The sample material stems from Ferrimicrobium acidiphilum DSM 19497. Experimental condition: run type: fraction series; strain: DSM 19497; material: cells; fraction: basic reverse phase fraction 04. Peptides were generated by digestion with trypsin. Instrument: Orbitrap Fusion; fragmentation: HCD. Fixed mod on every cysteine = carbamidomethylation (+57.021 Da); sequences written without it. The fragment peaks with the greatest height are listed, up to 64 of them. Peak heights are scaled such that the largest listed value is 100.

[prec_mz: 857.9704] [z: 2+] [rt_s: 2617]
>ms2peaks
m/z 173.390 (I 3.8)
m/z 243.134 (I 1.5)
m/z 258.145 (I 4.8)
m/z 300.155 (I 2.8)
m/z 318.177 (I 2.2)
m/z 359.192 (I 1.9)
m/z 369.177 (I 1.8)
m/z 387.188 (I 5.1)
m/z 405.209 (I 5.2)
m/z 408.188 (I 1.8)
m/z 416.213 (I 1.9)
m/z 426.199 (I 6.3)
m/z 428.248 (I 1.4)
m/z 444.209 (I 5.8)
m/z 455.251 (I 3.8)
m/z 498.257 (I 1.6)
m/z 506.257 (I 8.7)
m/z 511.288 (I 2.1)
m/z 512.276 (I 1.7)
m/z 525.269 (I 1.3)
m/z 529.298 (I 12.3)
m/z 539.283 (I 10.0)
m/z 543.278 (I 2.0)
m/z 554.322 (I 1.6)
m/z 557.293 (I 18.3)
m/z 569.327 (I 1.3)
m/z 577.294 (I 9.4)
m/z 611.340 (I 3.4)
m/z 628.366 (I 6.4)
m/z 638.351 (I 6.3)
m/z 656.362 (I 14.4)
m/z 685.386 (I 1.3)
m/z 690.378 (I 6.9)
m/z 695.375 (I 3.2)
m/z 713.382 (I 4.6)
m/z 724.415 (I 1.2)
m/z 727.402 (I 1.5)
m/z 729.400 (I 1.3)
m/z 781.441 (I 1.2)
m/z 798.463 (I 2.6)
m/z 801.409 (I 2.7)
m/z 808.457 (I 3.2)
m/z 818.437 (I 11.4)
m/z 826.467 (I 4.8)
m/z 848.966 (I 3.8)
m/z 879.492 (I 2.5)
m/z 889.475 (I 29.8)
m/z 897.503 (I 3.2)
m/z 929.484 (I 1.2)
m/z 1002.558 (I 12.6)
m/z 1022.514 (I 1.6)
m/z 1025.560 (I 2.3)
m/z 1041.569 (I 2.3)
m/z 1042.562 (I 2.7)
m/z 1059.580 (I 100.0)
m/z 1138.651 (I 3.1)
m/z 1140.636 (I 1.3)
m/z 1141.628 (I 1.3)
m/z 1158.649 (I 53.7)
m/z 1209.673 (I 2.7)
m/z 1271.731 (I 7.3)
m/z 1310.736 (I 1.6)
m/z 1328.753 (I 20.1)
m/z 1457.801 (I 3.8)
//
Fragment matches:
318.177  y(3) +GNK
405.209  y(4) +S
506.257  y(5) +T
577.294  y(6) +A
690.378  y(7) +L
818.437  y(8) +Q
889.475  y(9) +A
1002.558  y(10) +L
1059.580  y(11) +G
1158.649  y(12) +V
1271.731  y(13) +L
1328.753  y(14) +G
1457.801  y(15) +E
729.400  y(15)^2+
258.145  b(3) +SGL
387.188  b(4) +E
444.209  b(5) +G
557.293  b(6) +L
656.362  b(7) +V
713.382  b(8) +G
826.467  b(9) +L
897.503  b(10) +A
1025.560  b(11) +Q
1138.651  b(12) +L
1209.673  b(13) +A
1310.736  b(14) +T
801.409  y(8)-17
1041.569  y(11)-18
1042.562  y(11)-17
1140.636  y(12)-18
1141.628  y(12)-17
369.177  b(4)-18
426.199  b(5)-18
539.283  b(6)-18
638.351  b(7)-18
695.375  b(8)-18
808.457  b(9)-18
879.492  b(10)-18
359.192  a(4)
416.213  a(5)
529.298  a(6)
628.366  a(7)
685.386  a(8)
848.966  precursor-18^2+
243.134  int. LE
300.155  int. GLE
Match: SGLEGLVGLAQLATSGNK (near certain, 99%)
Calculated monoisotopic mass: 1713.9261 Da
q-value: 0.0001
Precursor neutral mass: 1713.926 Da